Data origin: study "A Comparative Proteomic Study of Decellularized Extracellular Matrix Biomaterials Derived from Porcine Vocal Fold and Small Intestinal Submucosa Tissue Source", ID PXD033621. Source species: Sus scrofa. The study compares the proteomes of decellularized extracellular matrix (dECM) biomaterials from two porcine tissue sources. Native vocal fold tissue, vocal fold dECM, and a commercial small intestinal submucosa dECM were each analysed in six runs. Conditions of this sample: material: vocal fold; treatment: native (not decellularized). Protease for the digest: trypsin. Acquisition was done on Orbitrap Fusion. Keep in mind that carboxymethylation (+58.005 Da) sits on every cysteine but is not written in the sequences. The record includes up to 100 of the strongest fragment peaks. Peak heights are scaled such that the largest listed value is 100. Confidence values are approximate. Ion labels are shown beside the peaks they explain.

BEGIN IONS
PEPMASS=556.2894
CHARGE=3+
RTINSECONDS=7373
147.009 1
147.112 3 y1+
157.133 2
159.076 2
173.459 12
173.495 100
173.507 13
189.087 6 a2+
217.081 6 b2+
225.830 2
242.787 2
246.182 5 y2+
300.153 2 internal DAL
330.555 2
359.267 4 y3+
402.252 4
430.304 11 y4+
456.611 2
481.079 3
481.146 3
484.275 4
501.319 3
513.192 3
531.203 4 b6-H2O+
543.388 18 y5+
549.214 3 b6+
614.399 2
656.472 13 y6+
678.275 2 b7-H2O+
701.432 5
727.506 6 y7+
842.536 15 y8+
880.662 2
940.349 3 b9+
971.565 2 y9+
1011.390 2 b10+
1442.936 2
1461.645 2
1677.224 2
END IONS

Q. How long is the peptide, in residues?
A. Residues: 16.

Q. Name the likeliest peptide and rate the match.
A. SETSGSFEDALLAIVK
Estimated confidence: 0.99
Other candidates: none in contention

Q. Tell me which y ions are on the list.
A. y1, y2, y3, y4, y5, y6, y7, y8 and y9.

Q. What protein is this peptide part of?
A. Annexin A4 (ANXA4, P08132), residues 226 to 241 (shared; other genes: 3).

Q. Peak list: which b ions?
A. b2, b6, b9 and b10.

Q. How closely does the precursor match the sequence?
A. Theoretical m/z 556.2893; mass error +0.1 ppm.